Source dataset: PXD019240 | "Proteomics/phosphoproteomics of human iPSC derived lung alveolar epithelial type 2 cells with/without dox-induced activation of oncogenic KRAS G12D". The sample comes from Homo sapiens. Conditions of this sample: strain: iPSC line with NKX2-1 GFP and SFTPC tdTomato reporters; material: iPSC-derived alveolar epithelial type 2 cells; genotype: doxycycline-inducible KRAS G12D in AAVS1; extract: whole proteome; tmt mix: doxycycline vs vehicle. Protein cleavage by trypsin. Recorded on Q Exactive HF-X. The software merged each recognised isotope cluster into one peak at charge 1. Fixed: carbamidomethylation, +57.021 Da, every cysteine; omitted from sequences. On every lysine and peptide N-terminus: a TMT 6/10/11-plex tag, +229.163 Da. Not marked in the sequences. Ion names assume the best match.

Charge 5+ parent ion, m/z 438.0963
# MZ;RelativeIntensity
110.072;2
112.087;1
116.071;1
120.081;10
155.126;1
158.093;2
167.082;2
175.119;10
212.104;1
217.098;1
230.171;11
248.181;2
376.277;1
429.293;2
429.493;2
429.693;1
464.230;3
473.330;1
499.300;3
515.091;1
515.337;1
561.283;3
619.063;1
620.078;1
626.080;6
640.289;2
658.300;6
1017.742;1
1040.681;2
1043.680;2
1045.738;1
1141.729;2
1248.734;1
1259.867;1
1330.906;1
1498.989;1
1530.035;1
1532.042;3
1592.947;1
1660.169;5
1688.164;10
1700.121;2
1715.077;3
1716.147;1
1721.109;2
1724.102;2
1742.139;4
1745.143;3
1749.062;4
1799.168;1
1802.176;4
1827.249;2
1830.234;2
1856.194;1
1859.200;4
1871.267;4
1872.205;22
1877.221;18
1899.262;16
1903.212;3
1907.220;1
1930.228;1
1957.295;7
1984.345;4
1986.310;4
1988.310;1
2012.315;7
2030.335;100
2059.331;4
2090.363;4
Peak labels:
1899.262: b9
230.171: cleaved tag
175.119: y1
1688.164: b7
1660.169: a7
1871.267: a9
499.300: y4
158.093: y1-17
1141.729: y8
1040.681: y7
1259.867: b5
112.087: imm. R-17
1017.742: a3
1498.989: y9
1330.906: b6
1045.738: b3
Candidate peptides:
1. TKKTLAKPNIR (firm, 99%)
Chemical formula: C88[13C]16H184N22[15N]4O23; Calculated mass: 2185.4446 Da; Precursor error: +0.2 ppm; Matched intensity: 21%; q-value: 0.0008; Protein match: Trifunctional enzyme subunit beta, mitochondrial (HADHB, P55084); Protein's organism: Homo sapiens; Precursor neutral mass: 2185.445 Da